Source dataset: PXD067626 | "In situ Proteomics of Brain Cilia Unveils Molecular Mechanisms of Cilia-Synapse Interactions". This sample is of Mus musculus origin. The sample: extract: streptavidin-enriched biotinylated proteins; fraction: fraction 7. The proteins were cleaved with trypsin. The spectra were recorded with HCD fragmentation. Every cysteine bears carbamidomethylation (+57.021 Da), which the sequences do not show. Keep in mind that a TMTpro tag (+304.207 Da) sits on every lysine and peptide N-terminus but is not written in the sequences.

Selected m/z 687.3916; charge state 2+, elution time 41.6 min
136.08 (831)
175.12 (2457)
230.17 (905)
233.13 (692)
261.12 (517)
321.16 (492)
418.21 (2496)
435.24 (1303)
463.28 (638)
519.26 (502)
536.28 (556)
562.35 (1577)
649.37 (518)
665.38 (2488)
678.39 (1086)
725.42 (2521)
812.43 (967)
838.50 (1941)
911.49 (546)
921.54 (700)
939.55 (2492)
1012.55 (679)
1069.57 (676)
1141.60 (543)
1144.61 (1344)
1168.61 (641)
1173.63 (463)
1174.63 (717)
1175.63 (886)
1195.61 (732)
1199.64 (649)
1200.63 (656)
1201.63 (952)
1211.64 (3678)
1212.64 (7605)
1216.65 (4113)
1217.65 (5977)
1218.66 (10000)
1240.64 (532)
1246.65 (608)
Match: GTVYLTPYR
Certainty: high
Modifications: only the fixed ones | Mass error: +0.8 ppm | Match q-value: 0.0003 | From protein: WW domain-binding protein 2 (Wbp2, P97765) | Order not fixed by the main ion series: P7-Y8
Fragment annotation:
136.08: immonium Y
175.12: y1+
321.16: y2-NH3+
418.21: y3-NH3+
435.24: y3+
463.28: b2+
519.26: y4-NH3+
536.28: y4+
562.35: b3+
649.37: y5+
678.39: prec-H2O++
725.42: b4+
812.43: y6+
838.50: b5+
911.49: y7+
921.54: b6-H2O+
939.55: b6+
1012.55: y8+